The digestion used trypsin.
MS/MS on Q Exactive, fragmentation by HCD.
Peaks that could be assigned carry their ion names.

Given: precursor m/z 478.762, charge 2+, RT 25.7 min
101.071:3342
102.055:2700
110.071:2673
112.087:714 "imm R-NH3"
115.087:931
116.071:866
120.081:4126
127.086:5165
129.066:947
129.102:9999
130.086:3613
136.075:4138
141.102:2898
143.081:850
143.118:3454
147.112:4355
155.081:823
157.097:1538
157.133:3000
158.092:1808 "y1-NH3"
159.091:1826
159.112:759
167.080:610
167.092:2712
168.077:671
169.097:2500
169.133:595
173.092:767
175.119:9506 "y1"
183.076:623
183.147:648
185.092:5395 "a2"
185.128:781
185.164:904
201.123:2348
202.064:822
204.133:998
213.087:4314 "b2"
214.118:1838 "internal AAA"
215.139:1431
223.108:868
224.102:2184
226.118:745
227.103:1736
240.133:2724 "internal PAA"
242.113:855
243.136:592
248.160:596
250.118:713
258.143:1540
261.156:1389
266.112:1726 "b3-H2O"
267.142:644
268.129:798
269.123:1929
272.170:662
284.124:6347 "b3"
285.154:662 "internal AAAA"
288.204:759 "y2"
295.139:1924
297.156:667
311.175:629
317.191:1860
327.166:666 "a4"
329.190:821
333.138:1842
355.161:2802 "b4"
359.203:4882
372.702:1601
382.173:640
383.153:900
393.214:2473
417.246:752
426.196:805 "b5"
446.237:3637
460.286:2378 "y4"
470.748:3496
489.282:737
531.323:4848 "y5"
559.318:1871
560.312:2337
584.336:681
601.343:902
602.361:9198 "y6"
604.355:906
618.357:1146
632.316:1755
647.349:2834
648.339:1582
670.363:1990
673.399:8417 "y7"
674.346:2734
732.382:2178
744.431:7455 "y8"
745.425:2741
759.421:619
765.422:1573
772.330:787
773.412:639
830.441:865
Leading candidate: DPAAAAATIR
Estimated confidence: 99%
Alternative assignments: -
Mods: none
Formula: C40H69N13O14
Matched intensity: 33%
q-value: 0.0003
Observed mass: 955.509 Da
Residues the ladder does not order: D1-P2, A7-T8